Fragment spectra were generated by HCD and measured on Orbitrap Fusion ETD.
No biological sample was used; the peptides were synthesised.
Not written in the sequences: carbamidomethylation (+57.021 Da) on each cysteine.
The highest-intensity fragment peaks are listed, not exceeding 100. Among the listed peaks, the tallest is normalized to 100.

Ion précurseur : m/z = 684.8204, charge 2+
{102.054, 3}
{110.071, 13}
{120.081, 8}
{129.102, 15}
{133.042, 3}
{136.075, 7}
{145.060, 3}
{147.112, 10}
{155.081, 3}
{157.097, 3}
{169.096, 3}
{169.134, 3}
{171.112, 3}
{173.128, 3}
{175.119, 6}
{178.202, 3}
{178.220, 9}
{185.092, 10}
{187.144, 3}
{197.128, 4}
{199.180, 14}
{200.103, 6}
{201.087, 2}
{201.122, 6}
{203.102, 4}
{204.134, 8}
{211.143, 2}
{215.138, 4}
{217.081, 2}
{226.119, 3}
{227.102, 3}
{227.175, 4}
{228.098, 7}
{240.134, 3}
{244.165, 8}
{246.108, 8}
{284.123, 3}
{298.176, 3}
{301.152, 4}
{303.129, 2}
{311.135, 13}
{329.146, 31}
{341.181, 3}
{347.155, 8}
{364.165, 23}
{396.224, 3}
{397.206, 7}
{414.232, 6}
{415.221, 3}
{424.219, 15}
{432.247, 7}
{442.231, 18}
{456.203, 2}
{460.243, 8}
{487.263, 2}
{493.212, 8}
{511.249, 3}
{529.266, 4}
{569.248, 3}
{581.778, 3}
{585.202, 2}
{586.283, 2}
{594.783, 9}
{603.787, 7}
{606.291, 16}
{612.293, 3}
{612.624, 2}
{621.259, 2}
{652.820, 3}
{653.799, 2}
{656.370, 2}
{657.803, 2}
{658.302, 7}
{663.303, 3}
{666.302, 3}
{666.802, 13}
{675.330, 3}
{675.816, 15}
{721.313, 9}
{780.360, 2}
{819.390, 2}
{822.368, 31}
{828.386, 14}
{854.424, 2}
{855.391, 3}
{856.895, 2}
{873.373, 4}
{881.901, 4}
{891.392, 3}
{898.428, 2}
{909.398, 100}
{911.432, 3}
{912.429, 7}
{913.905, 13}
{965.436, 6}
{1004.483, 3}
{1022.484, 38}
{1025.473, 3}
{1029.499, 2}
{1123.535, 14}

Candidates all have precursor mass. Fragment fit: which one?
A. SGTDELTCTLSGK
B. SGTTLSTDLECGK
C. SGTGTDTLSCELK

Option: B; peptide: SGTTLSTDLECGK.

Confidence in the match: 0.99
Fragment ions:
147.112  y1
204.134  y2
364.165  y3
493.212  y4
606.291  y5
721.313  y6
822.368  y7
909.398  y8
1022.484  y9
1123.535  y10
145.060  b2
246.108  b3
347.155  b4
460.243  b5
129.102  y1-18
891.392  y8-18
1004.483  y9-18
603.787  y11-18^2+
228.098  b3-18
329.146  b4-18
442.231  b5-18
529.266  b6-18
432.247  a5
675.816  p-18^2+
173.128  internal LS-28
185.092  internal TT-18
187.144  internal TL-28
197.128  internal TL-18
201.122  internal LS
203.102  internal TT
215.138  internal TL
217.081  internal TD
102.054  Imm-E
133.042  Imm-C(cam)